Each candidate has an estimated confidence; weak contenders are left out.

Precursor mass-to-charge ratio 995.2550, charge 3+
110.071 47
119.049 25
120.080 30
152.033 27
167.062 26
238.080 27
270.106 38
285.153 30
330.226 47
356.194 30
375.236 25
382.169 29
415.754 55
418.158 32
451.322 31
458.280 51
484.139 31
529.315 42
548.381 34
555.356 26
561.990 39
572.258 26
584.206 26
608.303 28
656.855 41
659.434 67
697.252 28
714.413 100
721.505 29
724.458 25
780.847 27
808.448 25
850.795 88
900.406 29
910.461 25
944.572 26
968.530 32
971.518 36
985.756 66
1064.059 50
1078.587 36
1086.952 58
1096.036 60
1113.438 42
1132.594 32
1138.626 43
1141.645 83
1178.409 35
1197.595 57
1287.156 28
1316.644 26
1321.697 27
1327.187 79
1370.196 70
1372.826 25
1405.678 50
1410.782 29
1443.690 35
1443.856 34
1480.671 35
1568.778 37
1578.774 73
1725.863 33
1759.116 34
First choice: [TMTpro]-LQLNGNLQLELAQVLAQERPK[TMTpro] (confidence 0.90)
Calculated monoisotopic mass: 2982.7475 Da | Intensity explained: 9% | Bond coverage: 5 of 20 | Protein match: Fatty acid synthase (FASN, P49327)
Explained peaks: 451.322 y1, 548.381 y2, 659.434 b3, 1372.826 y9, 1410.782 b10-NH3, 1443.856 y10

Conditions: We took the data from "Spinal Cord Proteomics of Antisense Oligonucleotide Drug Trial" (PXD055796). Sample organism: Homo sapiens. Protein cleavage by trypsin. Which instrument and fragmentation? Orbitrap Astral and HCD.